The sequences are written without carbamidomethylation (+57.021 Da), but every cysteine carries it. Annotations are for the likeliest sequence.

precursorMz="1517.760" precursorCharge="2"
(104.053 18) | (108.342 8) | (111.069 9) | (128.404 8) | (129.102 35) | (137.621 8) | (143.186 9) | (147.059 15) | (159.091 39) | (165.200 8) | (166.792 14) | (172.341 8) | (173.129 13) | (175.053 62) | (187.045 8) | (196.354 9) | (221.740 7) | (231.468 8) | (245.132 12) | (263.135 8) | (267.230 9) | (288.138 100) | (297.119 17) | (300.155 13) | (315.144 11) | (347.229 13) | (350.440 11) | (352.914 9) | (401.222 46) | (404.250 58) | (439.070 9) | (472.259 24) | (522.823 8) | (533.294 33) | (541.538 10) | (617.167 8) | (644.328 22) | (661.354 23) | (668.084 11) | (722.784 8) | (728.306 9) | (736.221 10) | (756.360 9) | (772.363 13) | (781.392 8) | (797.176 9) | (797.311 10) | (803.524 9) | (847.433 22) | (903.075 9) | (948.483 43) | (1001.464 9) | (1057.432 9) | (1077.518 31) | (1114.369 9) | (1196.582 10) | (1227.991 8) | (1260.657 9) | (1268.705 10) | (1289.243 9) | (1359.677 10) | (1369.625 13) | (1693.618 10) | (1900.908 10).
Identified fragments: imm M = 104.053, y1-H2O = 129.102, a1 = 147.059, imm W = 159.091, b1 = 175.053, b2 = 288.138, int. LAD = 300.155, int. WQ = 315.144, y3 = 347.229, b3 = 401.222, y4 = 404.250, b4 = 472.259, y5 = 533.294, y6-NH3 = 644.328, y6 = 661.354, b7 = 772.363, y7 = 847.433, y8 = 948.483, y9 = 1077.518, y12-NH3 = 1359.677
Proposed peptides: {"[Carbamyl]-MLLADQGQSWKEEVVTVETWQEGSLK": "very likely"}
Modifications: carbamylation on the N-terminus
Share of listed intensity explained: 60%
Cleavages seen: 12 of 25
Protein: Glutathione S-transferase P (GSTP1, P09211)
Location: 20-45
Taxon: Homo sapiens
Order taken from the database: D5-G7, Q8-V17, S24-K26

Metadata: The sample under study is from Homo sapiens. Protein cleavage by trypsin. Precursors were fragmented using HCD.